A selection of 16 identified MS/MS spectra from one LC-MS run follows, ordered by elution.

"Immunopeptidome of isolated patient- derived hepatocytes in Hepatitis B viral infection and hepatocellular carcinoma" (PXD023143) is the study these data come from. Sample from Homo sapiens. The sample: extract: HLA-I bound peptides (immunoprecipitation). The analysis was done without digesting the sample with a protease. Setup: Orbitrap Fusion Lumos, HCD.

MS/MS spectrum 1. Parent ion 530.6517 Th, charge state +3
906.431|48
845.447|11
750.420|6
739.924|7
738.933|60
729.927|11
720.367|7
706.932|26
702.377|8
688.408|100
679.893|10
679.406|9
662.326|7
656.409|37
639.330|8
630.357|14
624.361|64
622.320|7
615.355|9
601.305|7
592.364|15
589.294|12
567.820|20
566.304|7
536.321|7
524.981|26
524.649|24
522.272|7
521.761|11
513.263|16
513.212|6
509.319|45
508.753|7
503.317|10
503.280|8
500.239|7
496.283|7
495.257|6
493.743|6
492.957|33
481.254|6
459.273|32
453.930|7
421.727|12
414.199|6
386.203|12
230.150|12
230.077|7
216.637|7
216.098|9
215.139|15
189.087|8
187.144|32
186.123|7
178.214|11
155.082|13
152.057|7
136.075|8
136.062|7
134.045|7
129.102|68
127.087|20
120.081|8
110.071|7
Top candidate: LTKIIRDKGTM(+15.99)LGK - 0.90
Precursor mass error: -0.1 ppm
Intensity explained: 62%
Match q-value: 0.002
What each peak is:
622.320 y6
750.420 y7
567.820 y10^2
624.361 y11^2
688.408 y12^2
459.273 y12^3
738.933 y13^2
492.957 y13^3
215.139 b2
129.102 y1-H2O
186.123 y2-H2O
592.364 y11-CH4SO^2
615.355 y11-H2O^2
656.409 y12-CH4SO^2
679.406 y12-H2O^2
679.893 y12-NH3^2
706.932 y13-CH4SO^2
729.927 y13-H2O^2
187.144 a2
509.319 precursor-CH4SO^3
524.649 precursor-H2O^3
524.981 precursor-NH3^3

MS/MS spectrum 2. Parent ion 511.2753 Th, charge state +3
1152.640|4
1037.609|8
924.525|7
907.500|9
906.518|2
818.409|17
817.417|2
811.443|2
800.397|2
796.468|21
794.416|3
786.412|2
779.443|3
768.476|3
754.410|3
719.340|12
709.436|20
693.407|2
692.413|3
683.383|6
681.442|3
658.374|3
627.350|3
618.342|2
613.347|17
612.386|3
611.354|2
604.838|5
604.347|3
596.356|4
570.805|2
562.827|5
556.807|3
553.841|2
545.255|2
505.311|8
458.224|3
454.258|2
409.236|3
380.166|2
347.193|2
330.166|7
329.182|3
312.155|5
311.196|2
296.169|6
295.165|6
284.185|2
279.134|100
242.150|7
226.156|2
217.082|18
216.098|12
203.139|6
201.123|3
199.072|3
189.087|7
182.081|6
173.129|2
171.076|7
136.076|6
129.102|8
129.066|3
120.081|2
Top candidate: TDLQSPKKGNAIPY - 0.99
Precursor mass error: -0.1 ppm
Intensity explained: 40%
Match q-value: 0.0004
What each peak is:
182.081 y1
279.134 y2
658.374 y12^2
217.082 b2
330.166 b3
458.224 b4
545.255 b5
570.805 b11^2
627.350 b12^2
199.072 b2-H2O
312.155 b3-H2O
618.342 b12-H2O^2
189.087 a2
329.182 internal LQS
596.356 internal PKKGNA
136.076 Y immonium

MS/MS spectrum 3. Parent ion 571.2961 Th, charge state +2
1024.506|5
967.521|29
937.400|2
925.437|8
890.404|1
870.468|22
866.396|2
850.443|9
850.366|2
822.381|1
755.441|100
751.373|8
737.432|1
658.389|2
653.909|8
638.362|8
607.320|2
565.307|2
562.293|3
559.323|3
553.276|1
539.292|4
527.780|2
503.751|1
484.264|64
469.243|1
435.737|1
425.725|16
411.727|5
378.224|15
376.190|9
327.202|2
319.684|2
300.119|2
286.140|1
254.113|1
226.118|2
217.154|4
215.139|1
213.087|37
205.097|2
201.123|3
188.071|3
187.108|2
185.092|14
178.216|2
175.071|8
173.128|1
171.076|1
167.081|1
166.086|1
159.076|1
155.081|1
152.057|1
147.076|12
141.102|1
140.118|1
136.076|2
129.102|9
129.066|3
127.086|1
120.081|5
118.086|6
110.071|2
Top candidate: SSPDPVRGEVV - 0.99
Precursor mass error: +0.1 ppm
Intensity explained: 75%
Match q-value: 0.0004
What each peak is:
118.086 y1
217.154 y2
559.323 y5
658.389 y6
755.441 y7
378.224 y7^2
870.468 y8
435.737 y8^2
967.521 y9
484.264 y9^2
527.780 y10^2
175.071 b2
925.437 b9
1024.506 b10
737.432 y7-H2O
254.113 b3-H2O
503.751 b10-H2O^2
147.076 a2
562.293 precursor-H2O^2
167.081 internal SP-H2O
185.092 internal SP
213.087 internal PD
286.140 internal GEV
300.119 internal SPD
539.292 internal PVRGE
565.307 internal PDPVR
638.362 internal PVRGEV

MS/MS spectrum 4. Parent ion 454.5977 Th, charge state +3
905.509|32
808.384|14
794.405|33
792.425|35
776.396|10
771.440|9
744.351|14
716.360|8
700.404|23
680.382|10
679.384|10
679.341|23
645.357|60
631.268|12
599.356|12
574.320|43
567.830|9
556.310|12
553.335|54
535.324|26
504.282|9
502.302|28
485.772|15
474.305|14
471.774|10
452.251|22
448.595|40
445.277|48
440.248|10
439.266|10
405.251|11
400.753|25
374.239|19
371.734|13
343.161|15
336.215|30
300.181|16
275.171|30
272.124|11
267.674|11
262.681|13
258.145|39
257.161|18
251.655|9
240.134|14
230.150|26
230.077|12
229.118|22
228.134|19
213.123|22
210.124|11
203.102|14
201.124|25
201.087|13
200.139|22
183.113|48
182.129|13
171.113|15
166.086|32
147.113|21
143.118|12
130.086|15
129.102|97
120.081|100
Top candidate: QVTKLFAEAVQK - 0.99
Precursor mass error: -0.1 ppm
Intensity explained: 64%
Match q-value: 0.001
What each peak is:
147.113 y1
275.171 y2
374.239 y3
445.277 y4
574.320 y5
645.357 y6
792.425 y7
905.509 y8
567.830 y10^2
228.134 b2
129.102 y1-H2O
130.086 y1-NH3
257.161 y2-H2O
258.145 y2-NH3
556.310 y5-H2O
210.124 b2-H2O
439.266 b4-H2O
440.248 b4-NH3
553.335 b5-NH3
700.404 b6-NH3
771.440 b7-NH3
485.772 b9-H2O^2
200.139 a2
448.595 precursor-H2O^3
143.118 internal AV-CO
171.113 internal AV
183.113 internal VT-H2O
201.087 internal AE
201.124 internal VT
230.150 internal TK
272.124 internal AEA
120.081 F immonium

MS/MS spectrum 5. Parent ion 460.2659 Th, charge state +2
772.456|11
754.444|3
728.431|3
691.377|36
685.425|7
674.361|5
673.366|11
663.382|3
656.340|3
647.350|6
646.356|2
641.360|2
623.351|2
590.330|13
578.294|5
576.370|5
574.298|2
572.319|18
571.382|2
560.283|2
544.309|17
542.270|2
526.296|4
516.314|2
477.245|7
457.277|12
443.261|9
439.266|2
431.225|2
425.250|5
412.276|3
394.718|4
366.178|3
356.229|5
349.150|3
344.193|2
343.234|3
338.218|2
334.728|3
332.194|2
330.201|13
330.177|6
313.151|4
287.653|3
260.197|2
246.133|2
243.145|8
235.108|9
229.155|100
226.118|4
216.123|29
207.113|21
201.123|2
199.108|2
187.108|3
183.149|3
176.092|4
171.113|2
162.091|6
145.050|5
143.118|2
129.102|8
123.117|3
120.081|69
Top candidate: FSNKITPI - 0.99
Precursor mass error: -0.2 ppm
Intensity explained: 69%
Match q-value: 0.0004
What each peak is:
229.155 y2
330.201 y3
571.382 y5
685.425 y6
772.456 y7
235.108 b2
349.150 b3
477.245 b4
590.330 b5
691.377 b6
394.718 b7^2
754.444 y7-H2O
572.319 b5-H2O
673.366 b6-H2O
207.113 a2
663.382 a6
171.113 internal TP-CO
199.108 internal TP
243.145 internal NK
330.177 internal SNK
343.234 internal KIT
356.229 internal NKI
443.261 internal SNKI
457.277 internal NKIT
120.081 F immonium

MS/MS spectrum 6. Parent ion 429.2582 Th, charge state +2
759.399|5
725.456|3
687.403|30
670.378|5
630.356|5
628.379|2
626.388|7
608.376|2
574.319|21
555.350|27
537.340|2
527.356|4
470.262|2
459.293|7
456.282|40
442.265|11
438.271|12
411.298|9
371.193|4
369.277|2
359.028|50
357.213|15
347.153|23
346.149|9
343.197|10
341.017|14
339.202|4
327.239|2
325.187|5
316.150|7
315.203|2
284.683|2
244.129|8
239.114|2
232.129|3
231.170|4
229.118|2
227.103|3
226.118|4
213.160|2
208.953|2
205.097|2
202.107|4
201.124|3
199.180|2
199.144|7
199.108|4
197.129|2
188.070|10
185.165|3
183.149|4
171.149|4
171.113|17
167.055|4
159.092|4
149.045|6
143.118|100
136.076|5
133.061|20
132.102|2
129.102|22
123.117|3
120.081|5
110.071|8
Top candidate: GILDKVVN - 0.99
Precursor mass error: +0.0 ppm
Intensity explained: 48%
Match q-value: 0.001
What each peak is:
133.061 y1
232.129 y2
459.293 y4
574.319 y5
687.403 y6
171.113 b2
626.388 b6
725.456 b7
442.265 y4-NH3
670.378 y6-NH3
608.376 b6-H2O
143.118 a2
327.239 internal KVV
343.197 internal DKV
357.213 internal LDK
456.282 internal LDKV

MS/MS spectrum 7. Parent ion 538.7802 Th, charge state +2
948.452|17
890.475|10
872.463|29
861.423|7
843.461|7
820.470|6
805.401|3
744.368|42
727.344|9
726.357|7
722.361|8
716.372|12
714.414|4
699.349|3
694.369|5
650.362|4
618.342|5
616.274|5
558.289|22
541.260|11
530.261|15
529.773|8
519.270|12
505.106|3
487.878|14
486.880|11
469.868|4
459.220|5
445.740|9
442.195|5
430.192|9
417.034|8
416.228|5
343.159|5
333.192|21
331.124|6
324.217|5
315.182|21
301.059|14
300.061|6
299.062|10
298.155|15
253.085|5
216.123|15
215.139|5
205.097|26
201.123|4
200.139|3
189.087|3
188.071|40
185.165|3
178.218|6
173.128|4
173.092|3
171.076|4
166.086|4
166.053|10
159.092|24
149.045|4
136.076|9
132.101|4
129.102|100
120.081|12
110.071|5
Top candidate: KSNEVWKW - 0.99
Precursor mass error: +0.7 ppm
Intensity explained: 44%
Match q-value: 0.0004
What each peak is:
205.097 y1
333.192 y2
519.270 y3
618.342 y4
861.423 y6
948.452 y7
459.220 b4
558.289 b5
744.368 b6
872.463 b7
315.182 y2-H2O
442.195 b4-NH3
541.260 b5-NH3
726.357 b6-H2O
727.344 b6-NH3
716.372 a6
529.773 precursor-H2O^2
530.261 precursor-NH3^2
331.124 internal SNE
343.159 internal NEV
430.192 internal SNEV
159.092 W immonium

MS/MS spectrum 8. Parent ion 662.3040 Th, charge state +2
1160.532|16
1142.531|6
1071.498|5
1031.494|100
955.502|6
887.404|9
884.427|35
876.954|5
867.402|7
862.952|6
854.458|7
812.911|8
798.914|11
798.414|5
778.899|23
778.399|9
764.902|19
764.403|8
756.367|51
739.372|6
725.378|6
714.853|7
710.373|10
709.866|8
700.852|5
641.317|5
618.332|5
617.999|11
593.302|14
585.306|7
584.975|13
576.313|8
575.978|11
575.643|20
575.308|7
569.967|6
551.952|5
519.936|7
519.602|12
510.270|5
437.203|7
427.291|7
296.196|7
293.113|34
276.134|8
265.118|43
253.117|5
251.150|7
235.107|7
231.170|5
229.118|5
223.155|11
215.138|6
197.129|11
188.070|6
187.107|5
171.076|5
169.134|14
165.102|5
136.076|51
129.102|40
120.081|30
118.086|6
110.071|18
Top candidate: YEFQYRPSFS - 0.99
Precursor mass error: +0.2 ppm
Intensity explained: 50%
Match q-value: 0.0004
What each peak is:
253.117 y2
437.203 y4
593.302 y5
756.367 y6
884.427 y7
1031.494 y8
1160.532 y9
293.113 b2
887.404 b6
1071.498 b8
235.107 y2-H2O
867.402 y7-NH3
1142.531 y9-H2O
265.118 a2
276.134 internal FQ
120.081 F immonium
136.076 Y immonium

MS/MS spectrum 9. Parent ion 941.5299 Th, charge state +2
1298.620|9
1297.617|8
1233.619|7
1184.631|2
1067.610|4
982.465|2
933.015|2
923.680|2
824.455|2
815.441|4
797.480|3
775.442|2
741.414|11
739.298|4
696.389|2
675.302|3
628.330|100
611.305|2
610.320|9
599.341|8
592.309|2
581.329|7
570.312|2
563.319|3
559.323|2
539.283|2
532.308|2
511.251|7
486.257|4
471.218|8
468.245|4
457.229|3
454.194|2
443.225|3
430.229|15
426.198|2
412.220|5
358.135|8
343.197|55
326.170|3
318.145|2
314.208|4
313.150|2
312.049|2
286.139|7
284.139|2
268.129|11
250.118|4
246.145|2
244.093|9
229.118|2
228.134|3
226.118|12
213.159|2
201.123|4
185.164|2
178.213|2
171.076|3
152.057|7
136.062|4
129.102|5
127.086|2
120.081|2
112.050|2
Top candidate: VLDELKVAQAPWKAVNT - 0.90
Precursor mass error: +4.9 ppm
Intensity explained: 6%
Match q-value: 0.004
What each peak is:
532.308 y5
815.441 y7
1184.631 y11
213.159 b2
457.229 b4
570.312 b5
797.480 b7
1067.610 b10
775.442 b14^2
185.164 a2
933.015 precursor-NH3^2

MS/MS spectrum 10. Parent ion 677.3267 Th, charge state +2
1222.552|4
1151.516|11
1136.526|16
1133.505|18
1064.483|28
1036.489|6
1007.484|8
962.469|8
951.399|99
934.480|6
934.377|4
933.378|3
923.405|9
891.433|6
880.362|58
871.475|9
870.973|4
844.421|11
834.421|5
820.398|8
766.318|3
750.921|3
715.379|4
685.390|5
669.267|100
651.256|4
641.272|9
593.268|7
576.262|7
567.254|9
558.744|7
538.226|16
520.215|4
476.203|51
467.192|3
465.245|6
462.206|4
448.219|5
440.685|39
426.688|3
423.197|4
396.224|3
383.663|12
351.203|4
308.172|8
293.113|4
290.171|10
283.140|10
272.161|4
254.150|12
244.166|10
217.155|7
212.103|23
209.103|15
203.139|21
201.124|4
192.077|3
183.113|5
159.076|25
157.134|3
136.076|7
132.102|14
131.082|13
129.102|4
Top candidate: AHVDDMPNALSAL - 0.99
Precursor mass error: -0.4 ppm
Intensity explained: 79%
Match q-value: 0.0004
What each peak is:
132.102 y1
203.139 y2
290.171 y3
685.390 y7
209.103 b2
308.172 b3
423.197 b4
538.226 b5
669.267 b6
766.318 b7
383.663 b7^2
880.362 b8
440.685 b8^2
951.399 b9
476.203 b9^2
1064.483 b10
1151.516 b11
576.262 b11^2
1222.552 b12
272.161 y3-H2O
520.215 b5-H2O
651.256 b6-H2O
934.377 b9-NH3
1133.505 b11-H2O
567.254 b11-H2O^2
641.272 a6
923.405 a9
1036.489 a10
131.082 internal SA-CO
159.076 internal SA
183.113 internal LS-H2O
201.124 internal LS
212.103 internal PN
283.140 internal PNA
396.224 internal PNAL
467.192 internal HVDD

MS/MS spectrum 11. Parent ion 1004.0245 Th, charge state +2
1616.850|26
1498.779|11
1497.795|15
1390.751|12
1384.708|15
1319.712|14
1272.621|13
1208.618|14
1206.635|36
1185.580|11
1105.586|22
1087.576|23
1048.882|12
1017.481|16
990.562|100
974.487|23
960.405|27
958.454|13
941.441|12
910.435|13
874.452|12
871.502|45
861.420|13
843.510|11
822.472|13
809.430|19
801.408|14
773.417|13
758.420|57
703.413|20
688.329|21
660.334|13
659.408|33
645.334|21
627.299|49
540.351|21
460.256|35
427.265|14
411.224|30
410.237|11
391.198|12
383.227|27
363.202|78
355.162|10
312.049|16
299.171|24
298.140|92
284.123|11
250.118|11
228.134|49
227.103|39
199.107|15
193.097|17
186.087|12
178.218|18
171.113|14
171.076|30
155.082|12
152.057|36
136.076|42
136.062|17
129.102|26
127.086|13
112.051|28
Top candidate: LGGYPEAITDPAYKGQILT - 0.99
Precursor mass error: -0.8 ppm
Intensity explained: 54%
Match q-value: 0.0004
What each peak is:
659.408 y6
822.472 y7
990.562 y9
1105.586 y10
1206.635 y11
1319.712 y12
1390.751 y13
1616.850 y15
171.113 b2
228.134 b3
391.198 b4
688.329 b7
801.408 b8
1017.481 b10
1185.580 b12
1087.576 y10-H2O
363.202 a4
660.334 a7
773.417 a8
284.123 internal DPA
298.140 internal PEA
299.171 internal GQI
411.224 internal PEAI
427.265 internal KGQI
460.256 internal PAYK
627.299 internal PEAITD
645.334 internal PAYKGQ
136.076 Y immonium

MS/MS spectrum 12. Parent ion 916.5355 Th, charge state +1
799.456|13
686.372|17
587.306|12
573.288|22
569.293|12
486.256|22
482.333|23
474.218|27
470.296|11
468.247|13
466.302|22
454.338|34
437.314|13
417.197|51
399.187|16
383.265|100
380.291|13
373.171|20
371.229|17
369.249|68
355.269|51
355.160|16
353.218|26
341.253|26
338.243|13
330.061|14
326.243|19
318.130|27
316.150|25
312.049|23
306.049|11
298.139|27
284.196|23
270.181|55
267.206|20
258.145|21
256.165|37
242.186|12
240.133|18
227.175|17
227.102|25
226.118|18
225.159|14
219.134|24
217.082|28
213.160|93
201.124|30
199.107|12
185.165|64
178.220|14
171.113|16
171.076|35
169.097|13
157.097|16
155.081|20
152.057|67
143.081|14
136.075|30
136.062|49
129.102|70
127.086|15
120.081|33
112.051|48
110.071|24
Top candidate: VLLGVTDTV - 0.95
Precursor mass error: +0.6 ppm
Intensity explained: 42%
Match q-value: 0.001
What each peak is:
219.134 y2
213.160 b2
326.243 b3
383.265 b4
482.333 b5
799.456 b8
201.124 y2-H2O
316.150 y3-H2O
417.197 y4-H2O
573.288 y6-H2O
686.372 y7-H2O
185.165 a2
355.269 a4
454.338 a5
240.133 internal GVT-H2O
258.145 internal GVT
270.181 internal LGV
284.196 internal LLG
318.130 internal TDT
371.229 internal LGVT
373.171 internal GVTD

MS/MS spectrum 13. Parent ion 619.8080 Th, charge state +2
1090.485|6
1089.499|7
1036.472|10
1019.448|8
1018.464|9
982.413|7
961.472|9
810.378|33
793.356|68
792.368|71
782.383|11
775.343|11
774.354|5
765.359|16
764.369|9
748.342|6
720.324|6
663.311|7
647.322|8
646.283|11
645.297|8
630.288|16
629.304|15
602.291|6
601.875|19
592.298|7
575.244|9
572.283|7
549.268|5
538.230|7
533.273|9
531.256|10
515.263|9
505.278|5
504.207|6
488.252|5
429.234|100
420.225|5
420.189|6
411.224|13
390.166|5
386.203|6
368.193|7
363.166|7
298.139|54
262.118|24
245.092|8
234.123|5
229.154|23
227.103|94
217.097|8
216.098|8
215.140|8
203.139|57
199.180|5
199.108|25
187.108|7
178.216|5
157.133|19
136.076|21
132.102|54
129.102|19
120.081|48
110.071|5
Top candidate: FNTGLGGYPEAI - 0.99
Precursor mass error: +2.9 ppm
Intensity explained: 75%
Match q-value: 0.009
What each peak is:
132.102 y1
203.139 y2
429.234 y4
592.298 y5
262.118 b2
363.166 b3
420.189 b4
533.273 b5
810.378 b8
1036.472 b10
411.224 y4-H2O
245.092 b2-NH3
515.263 b5-H2O
572.283 b6-H2O
629.304 b7-H2O
630.288 b7-NH3
792.368 b8-H2O
793.356 b8-NH3
1018.464 b10-H2O
1019.448 b10-NH3
1089.499 b11-H2O
1090.485 b11-NH3
234.123 a2
505.278 a5
782.383 a8
199.108 internal PE-CO
216.098 internal NT
227.103 internal PE
298.139 internal PEA
386.203 internal NTGL
390.166 internal YPE
120.081 F immonium
136.076 Y immonium

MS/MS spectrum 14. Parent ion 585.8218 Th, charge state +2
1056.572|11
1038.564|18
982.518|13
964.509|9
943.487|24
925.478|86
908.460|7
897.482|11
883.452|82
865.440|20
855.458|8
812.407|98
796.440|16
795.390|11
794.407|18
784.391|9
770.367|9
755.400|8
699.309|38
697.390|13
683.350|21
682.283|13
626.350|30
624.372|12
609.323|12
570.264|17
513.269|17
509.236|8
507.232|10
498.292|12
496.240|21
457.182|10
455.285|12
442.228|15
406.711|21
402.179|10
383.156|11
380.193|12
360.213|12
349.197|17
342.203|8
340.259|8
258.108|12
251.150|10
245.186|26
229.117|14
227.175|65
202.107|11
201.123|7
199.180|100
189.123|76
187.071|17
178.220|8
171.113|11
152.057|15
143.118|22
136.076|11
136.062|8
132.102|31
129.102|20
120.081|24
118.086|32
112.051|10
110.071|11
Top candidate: QGVDLLADAVAV - 0.99
Precursor mass error: -0.1 ppm
Intensity explained: 37%
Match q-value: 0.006
What each peak is:
118.086 y1
189.123 y2
513.269 b5
626.350 b6
697.390 b7
812.407 b8
883.452 b9
982.518 b10
171.113 y2-H2O
383.156 b4-NH3
496.240 b5-NH3
609.323 b6-NH3
794.407 b8-H2O
795.390 b8-NH3
865.440 b9-H2O
964.509 b10-H2O
855.458 a9
258.108 internal ADA
342.203 internal DLL

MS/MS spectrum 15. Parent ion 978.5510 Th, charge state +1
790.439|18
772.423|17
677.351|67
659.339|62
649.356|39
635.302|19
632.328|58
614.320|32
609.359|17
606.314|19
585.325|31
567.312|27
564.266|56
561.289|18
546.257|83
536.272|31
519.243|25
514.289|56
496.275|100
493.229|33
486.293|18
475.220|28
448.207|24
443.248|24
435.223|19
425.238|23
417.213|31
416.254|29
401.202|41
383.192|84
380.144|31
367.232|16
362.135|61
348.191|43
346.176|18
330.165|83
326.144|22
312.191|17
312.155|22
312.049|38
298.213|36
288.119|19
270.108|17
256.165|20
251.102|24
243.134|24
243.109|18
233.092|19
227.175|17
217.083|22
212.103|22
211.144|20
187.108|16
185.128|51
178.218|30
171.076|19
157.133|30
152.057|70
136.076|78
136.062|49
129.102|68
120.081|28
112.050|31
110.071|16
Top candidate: ALYSELLAV - 0.98
Precursor mass error: +0.4 ppm
Intensity explained: 41%
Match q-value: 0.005
What each peak is:
185.128 b2
348.191 b3
435.223 b4
564.266 b5
677.351 b6
790.439 b7
417.213 b4-H2O
546.257 b5-H2O
659.339 b6-H2O
772.423 b7-H2O
157.133 a2
536.272 a5
649.356 a6
298.213 internal LLA
312.155 internal SEL-H2O
330.165 internal SEL
362.135 internal YSE-H2O
380.144 internal YSE
443.248 internal SELL
493.229 internal LYSE
136.076 Y immonium

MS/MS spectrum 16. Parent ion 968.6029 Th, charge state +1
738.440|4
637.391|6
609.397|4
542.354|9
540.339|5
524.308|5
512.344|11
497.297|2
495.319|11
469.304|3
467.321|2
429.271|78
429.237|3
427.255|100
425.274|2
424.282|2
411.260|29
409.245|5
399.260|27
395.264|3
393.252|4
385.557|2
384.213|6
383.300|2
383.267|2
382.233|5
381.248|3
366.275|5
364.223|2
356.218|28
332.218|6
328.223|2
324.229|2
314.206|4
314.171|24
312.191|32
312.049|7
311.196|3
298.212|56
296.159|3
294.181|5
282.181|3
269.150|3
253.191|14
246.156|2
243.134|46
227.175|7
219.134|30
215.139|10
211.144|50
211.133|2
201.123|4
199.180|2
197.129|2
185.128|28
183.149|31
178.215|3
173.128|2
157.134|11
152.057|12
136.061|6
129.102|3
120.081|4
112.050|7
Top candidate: ALLEIPLTV - 0.99
Precursor mass error: +0.2 ppm
Intensity explained: 79%
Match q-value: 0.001
What each peak is:
219.134 y2
332.218 y3
429.271 y4
542.354 y5
185.128 b2
298.212 b3
427.255 b4
540.339 b5
637.391 b6
201.123 y2-H2O
314.206 y3-H2O
411.260 y4-H2O
409.245 b4-H2O
157.134 a2
399.260 a4
512.344 a5
609.397 a6
183.149 internal IP-CO
197.129 internal LT-H2O
199.180 internal LL-CO
211.144 internal IP
215.139 internal LT
227.175 internal LL
243.134 internal LE
294.181 internal PLT-H2O
312.191 internal PLT
324.229 internal IPL
356.218 internal LLE
425.274 internal IPLT
469.304 internal LLEI